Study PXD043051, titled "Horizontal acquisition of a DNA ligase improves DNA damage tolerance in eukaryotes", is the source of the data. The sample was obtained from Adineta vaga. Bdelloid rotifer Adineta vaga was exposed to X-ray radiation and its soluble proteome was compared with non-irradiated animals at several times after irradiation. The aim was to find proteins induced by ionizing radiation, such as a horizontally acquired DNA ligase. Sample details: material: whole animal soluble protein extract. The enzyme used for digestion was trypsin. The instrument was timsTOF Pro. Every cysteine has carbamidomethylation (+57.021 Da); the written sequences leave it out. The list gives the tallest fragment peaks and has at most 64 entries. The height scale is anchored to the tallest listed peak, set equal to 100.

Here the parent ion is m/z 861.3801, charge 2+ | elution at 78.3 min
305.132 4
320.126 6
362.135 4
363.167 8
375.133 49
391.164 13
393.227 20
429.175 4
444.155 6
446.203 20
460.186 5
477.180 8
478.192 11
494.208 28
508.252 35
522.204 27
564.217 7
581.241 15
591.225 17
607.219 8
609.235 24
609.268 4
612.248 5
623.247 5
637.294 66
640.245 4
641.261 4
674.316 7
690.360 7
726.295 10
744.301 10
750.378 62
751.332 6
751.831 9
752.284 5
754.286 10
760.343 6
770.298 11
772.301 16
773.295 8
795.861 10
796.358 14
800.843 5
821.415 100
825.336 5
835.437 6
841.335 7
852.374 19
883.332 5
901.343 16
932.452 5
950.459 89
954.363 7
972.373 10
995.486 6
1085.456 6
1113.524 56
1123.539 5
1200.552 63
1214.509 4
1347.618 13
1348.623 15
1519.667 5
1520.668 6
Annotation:
y(9)	950.459
y(10)	1113.524
y(12)	1347.618
y(12)++	674.316
y(14)++	795.861
b(3)	375.133
b(5)	609.235
b(6)	772.301
y(9)-H2O	932.452
b(4)-H2O	444.155
b(5)-H2O	591.225
b(6)-H2O	754.286
a(6)	744.301
parent-H2O++	852.374
internal-QDSF	478.192
y(14)++ isotope	796.358
y(12) isotope	1348.623
ID: MQDSFYGLIGCTSSR (confidence 85%)
Modified residues: only the fixed ones
Calculated mass: 1720.7549 Da
Mass error: -5.4 ppm
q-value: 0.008
Protein match: ERAP1-like C-terminal domain-containing protein (BJG266_LOCUS23276, A0A815VCU5)
Residues the ladder does not order: Q2-D3, S4-F5, G7-R15